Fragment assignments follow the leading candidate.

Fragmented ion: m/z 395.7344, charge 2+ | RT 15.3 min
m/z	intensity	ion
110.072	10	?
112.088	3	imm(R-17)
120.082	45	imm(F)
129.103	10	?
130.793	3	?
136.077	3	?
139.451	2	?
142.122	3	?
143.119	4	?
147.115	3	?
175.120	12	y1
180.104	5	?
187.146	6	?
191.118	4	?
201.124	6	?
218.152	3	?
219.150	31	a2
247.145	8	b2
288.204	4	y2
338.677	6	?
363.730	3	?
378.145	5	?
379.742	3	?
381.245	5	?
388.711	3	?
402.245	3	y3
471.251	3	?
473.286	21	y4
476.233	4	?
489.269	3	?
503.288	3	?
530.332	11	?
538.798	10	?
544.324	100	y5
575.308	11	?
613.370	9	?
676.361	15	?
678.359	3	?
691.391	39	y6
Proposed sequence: VFAANLR 0.99
Mods: none; Molecular formula: C36H59N11O9; Theoretical neutral mass: 789.4497 Da; Mass error: +5.7 ppm; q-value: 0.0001; Protein: Protein tex (DEACI_0626, A0A8S0WX42); Species: Acididesulfobacillus acetoxydans; Observed mass: 789.454 Da; Residues the ladder does not order: none

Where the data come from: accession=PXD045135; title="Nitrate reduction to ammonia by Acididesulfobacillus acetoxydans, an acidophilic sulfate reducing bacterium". Taxonomy: Acididesulfobacillus acetoxydans. The sample: strain: DSM 29876; material: cells; medium: anoxic basal medium with glycerol and yeast extract; time: mid-exponential phase; treatment: sulfate as electron acceptor (20 mM sulfate). The sample was digested using trypsin. Instrument: Orbitrap Exploris 480; fragmentation: HCD.